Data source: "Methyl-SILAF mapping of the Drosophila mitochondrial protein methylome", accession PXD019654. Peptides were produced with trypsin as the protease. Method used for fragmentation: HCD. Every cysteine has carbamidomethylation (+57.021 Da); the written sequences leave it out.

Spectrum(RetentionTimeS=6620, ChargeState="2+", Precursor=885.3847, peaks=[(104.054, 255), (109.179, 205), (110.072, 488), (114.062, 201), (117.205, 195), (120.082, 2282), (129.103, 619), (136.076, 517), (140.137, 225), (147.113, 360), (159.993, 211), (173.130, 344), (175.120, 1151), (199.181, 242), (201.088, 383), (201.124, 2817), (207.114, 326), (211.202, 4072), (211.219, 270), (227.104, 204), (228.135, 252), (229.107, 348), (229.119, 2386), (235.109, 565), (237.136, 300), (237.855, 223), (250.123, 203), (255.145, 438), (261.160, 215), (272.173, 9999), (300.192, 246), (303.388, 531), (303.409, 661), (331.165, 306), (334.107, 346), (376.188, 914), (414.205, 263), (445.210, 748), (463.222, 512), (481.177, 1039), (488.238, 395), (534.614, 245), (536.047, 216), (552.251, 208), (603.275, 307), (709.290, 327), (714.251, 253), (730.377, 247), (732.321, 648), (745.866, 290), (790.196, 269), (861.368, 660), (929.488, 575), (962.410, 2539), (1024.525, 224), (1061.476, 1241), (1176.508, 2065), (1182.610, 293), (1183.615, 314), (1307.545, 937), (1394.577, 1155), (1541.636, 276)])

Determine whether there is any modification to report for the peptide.
Nope.

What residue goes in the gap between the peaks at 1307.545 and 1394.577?
The distance between the peaks is 87.032, which fits the residue mass of serine (S), 87.032.

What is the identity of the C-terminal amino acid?
It is arginine (R).

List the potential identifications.
DIFSMDVTEEESDPR
ID confidence: 0.99
Other possibilities: none

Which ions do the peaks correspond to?
- imm M, 104.054
- imm F, 120.082
- y1, 175.120
- a2, 201.124
- int FS-CO, 207.114
- b2, 229.119
- int FS, 235.109
- y2-NH3, 255.145
- int IF, 261.160
- y2, 272.173
- int SMD, 334.107
- b3, 376.188
- b4-H2O, 445.210
- b4, 463.222
- int FSMD, 481.177
- y5, 603.275
- b6, 709.290
- y6, 732.321
- y7, 861.368
- y8, 962.410
- y9, 1061.476
- y10, 1176.508
- y11, 1307.545
- y12, 1394.577
- y13, 1541.636

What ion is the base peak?
m/z 272.173 corresponds to y2, i.e. the last 2 residues (PR), charge 1+.

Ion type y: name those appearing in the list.
y1, y2, y5, y6, y7, y8, y9, y10, y11, y12 and y13.

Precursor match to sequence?
Using the theoretical m/z of 885.3804, one obtains an error of +4.9 ppm.

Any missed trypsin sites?
Missed sites: 0.